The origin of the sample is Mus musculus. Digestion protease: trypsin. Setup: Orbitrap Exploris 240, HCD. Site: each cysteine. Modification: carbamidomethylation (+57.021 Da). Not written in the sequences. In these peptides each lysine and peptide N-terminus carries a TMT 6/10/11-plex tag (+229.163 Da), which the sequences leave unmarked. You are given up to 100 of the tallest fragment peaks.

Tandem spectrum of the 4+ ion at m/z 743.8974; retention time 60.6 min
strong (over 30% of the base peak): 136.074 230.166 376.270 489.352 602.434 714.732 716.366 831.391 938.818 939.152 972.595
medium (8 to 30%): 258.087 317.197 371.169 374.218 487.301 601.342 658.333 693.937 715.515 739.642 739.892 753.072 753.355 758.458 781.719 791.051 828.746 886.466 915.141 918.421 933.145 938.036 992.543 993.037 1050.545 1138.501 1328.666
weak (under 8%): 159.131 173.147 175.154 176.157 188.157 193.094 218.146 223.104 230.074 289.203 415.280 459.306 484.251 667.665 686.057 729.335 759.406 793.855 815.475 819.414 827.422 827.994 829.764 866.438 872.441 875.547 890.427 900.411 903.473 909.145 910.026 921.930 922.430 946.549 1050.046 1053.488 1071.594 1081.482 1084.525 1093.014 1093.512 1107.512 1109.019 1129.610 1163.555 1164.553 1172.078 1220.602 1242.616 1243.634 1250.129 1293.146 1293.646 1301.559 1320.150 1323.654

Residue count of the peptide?
20 amino acid residues.

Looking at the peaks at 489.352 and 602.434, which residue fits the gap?
For a gap of 113.082, the match is leucine or isoleucine (L/I), with residue mass 113.084.

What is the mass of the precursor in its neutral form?
A neutral mass of 2971.560 Da follows from (m/z − 1.00728) × 4.

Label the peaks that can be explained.
136.07 is imm Y; 230.07 is int(ND); 230.17 is cleaved tag; 258.09 is int(PC); 289.20 is a1; 317.20 is b1; 371.17 is int(PCI); 374.22 is b2; 376.27 is y1; 415.28 is int(GK); 459.31 is a3; 484.25 is int(PCII); 487.30 is b3; 489.35 is y2; 601.34 is b4; 602.43 is y3; 667.67 is b14(3+); 693.94 is y8(2+); 714.73 is y14(3+); 715.52 is y4; 716.37 is b5; 729.34 is b11(2+); 739.64 is prec-NH3(4+); 739.89 is prec-NH3(4+) 13C; 753.07 is y15(3+); 753.36 is b16(3+); 758.46 is y9(2+); 791.05 is b17(3+); 793.86 is b12(2+); 827.99 is y10-NH3(2+); 828.75 is b18(3+); 831.39 is b6; 866.44 is b19(3+); 875.55 is y5; 890.43 is a7; 900.41 is b7-H2O; 918.42 is b7; 938.04 is y12-NH3(2+); 946.55 is y12(2+); 972.60 is y6; 1053.49 is a8; 1071.59 is y14(2+); 1081.48 is b8; 1138.50 is b9; 1242.62 is b18(2+); 1243.63 is y17(2+); 1301.56 is b10

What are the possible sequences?
1. SGLNDDSYGYREGKPCIIIK	99%

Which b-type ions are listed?
b1, b2, b3, b4, b5, b6, b7, b8, b9, b10, b11, b12, b14, b16, b17, b18 and b19.

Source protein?
Sodium/potassium-transporting ATPase subunit beta-1 (Atp1b1, P14094), residues 160 to 179.

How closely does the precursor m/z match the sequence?
Calculated m/z: 743.9084; error: -14.8 ppm.

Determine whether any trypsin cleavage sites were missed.
Total missed: 1 (after R11).